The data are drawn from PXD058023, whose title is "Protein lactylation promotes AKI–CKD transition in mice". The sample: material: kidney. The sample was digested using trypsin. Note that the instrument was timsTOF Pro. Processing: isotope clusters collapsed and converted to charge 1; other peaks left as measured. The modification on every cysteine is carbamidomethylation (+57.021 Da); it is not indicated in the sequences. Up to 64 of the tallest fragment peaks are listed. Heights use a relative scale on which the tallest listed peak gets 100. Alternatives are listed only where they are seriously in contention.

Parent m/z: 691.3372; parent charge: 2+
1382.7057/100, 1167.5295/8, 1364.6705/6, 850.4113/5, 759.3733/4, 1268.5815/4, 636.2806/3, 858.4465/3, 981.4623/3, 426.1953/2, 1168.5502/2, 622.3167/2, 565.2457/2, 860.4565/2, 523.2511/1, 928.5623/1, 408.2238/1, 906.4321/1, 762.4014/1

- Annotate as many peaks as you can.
  y9 (1167.5295), y7 (850.4113), y10 (1268.5815), y6 (636.2806), y8 (981.4623), y5 (565.2457)

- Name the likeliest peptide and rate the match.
  ITWMK(+86.04)AEDSSK
Reliability: 0.90
Runners-up: none found